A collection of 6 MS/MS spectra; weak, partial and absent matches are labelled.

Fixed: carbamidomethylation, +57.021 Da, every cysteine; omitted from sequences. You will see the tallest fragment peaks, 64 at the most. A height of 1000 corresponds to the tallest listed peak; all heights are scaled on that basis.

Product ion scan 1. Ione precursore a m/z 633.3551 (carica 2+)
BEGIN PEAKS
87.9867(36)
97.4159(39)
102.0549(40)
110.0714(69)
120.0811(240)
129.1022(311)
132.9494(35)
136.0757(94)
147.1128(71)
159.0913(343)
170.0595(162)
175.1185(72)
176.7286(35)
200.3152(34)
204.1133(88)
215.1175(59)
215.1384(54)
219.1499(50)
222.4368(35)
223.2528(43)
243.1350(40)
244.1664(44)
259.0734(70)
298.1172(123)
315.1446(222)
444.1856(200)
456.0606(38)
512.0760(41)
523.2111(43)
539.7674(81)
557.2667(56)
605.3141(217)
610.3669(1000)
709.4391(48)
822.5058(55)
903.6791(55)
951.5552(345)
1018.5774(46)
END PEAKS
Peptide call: WQELVPAPVAR, 99%
Explained intensity: 56%; Source protein: Nicotinamide-nucleotide adenylyltransferase (NVIE_013200, A0A060HJV3)
Matched peaks: E immonium at 102.0549; W immonium at 159.0913; y1 at 175.1185; internal EL-CO at 215.1384; internal EL at 243.1350; b2-NH3 at 298.1172; b2 at 315.1446; b3 at 444.1856; b4 at 557.2667; y6 at 610.3669; y7 at 709.4391; y8 at 822.5058; y9 at 951.5552

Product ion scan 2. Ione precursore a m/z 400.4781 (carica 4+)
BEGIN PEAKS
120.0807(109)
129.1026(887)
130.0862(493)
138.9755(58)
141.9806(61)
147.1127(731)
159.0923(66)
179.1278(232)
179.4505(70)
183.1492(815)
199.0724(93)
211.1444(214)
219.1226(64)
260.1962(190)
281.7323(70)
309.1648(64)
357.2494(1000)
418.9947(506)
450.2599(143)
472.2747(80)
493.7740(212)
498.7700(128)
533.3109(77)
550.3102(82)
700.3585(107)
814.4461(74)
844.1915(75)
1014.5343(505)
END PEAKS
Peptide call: KWLDREVSLDPIK, 90%
Explained intensity: 74%; Source protein: Ketol-acid reductoisomerase (NADP(+)) (ilvC, A0A060HPS6)
Matched peaks: y1-H2O at 129.1026; y1-NH3 at 130.0862; y1 at 147.1127; W immonium at 159.0923; y3²⁺ at 179.1278; internal PI-CO at 183.1492; internal PI at 211.1444; y2 at 260.1962; y3 at 357.2494; y4 at 472.2747; b8-H2O²⁺ at 498.7700; b8 at 1014.5343

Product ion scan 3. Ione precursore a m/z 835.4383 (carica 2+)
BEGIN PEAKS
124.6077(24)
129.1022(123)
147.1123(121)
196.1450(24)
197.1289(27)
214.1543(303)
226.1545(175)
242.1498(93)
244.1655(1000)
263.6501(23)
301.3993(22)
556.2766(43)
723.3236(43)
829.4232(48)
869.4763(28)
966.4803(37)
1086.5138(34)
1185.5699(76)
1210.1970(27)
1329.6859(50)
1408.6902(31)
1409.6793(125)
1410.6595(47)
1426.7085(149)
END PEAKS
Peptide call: QIVSYIHHSFVDPK, 90%
Explained intensity: 82%; Source protein: Putative ribosome maturation protein SDO1 (NVIE_000230, A0A060HKU3)
Matched peaks: y1-H2O at 129.1022; y1 at 147.1123; a2 at 214.1543; y2-H2O at 226.1545; b2 at 242.1498; y2 at 244.1655; y7 at 829.4232; y8 at 966.4803; b12-H2O at 1408.6902; b12-NH3 at 1409.6793; b12 at 1426.7085

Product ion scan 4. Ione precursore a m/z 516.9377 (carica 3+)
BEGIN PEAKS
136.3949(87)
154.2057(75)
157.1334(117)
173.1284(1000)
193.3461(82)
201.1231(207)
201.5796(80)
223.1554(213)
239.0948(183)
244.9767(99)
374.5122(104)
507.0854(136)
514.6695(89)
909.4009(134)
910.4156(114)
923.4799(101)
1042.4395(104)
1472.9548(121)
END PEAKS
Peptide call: SIAAIALGFMHFDR, 60%; or something unlisted, 40%
Matched peaks: a2 at 173.1284; b2 at 201.1231; y7 at 909.4009

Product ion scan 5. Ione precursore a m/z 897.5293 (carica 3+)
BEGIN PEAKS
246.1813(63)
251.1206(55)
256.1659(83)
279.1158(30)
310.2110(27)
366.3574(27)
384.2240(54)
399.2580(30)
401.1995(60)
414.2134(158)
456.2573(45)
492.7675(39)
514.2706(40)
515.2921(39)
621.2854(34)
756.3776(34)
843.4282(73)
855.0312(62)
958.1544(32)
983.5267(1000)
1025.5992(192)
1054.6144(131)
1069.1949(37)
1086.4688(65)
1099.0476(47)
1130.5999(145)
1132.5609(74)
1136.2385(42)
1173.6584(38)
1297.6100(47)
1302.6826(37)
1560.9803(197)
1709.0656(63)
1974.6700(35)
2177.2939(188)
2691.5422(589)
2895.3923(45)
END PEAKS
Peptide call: VVSDIKGAVRIPVILFPGNVTGVSPR, 60%; or something unlisted, 40%
Matched peaks: internal IPV at 310.2110; b4 at 401.1995; y5 at 515.2921; y10 at 983.5267; b10 at 1025.5992; y11 at 1130.5999; b15 at 1560.9803; y21 at 2177.2939

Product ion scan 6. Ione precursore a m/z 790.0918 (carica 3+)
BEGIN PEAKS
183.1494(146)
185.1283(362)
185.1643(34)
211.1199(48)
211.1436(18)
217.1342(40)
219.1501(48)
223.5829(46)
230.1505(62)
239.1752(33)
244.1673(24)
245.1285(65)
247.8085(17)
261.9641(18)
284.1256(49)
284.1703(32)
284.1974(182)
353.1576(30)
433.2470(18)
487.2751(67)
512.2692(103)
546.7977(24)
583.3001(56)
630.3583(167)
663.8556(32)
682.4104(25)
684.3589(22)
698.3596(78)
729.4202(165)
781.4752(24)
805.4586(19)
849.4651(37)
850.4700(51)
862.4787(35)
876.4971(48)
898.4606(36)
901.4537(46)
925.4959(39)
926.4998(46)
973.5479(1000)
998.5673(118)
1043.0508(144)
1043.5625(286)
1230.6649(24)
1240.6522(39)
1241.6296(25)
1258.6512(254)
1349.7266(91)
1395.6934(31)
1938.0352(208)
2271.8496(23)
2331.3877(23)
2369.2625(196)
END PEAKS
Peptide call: ARINAVGVFDGGTHPFVGPVTTR, 90%
Explained intensity: 51%; Source protein: Translation initiation factor 5A (eIF-5A, A0A060HQQ8)
Matched peaks: b2-NH3 at 211.1199; internal PF-CO at 217.1342; internal PF at 245.1285; internal GGTH at 353.1576; y9²⁺ at 487.2751; y10-H2O²⁺ at 546.7977; y6 at 630.3583; b7 at 682.4104; b14²⁺ at 698.3596; y7 at 729.4202; b8 at 781.4752; y8 at 876.4971; b18²⁺ at 898.4606; y9 at 973.5479; b10 at 1043.5625; a13 at 1230.6649; b13-H2O at 1240.6522; b13-NH3 at 1241.6296; b13 at 1258.6512; b14 at 1395.6934

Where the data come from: organism=Nitrososphaera viennensis EN76. The study examines how the soil ammonia-oxidizing archaeon Nitrososphaera viennensis responds to copper limitation induced by the chelator TETA. Transcriptomics compared copper-limited and copper-replete cultures. Proteomics covered only two copper-limited cultures harvested on day 13, with no control proteomes. Digestion was done with trypsin. The mass spectrometer used for acquisition was Q Exactive Plus. Fragment m/z values are singly charged equivalents where a charge could be assigned, and as recorded otherwise.